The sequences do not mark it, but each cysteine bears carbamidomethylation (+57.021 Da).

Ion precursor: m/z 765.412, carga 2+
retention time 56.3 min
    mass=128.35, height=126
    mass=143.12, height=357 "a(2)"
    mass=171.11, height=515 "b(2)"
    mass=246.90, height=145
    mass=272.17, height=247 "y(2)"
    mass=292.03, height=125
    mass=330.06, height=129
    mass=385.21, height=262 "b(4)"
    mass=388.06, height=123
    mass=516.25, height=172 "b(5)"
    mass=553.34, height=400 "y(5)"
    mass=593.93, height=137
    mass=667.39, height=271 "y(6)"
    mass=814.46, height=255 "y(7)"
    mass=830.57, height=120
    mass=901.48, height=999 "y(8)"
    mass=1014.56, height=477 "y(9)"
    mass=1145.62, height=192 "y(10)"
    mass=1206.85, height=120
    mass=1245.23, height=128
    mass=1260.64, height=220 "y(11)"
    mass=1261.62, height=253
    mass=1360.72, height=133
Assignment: AVVN(+0.98)MISFNPIAPR
ID confidence: 99%
Next best: nothing close
Formula: C69H112N18O19S | Bonds covered: 9 of 13 | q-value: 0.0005 | Precursor neutral mass: 1528.809 Da

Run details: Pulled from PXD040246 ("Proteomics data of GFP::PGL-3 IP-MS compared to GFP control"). Sample from Caenorhabditis elegans. Conditions of this sample: material: embryos; treatment: heat stress (26 °C); extract: GFP-Trap immunoprecipitation. The protein sample was treated with trypsin for digestion. The spectra come from Orbitrap Exploris 480, and fragmentation was by HCD.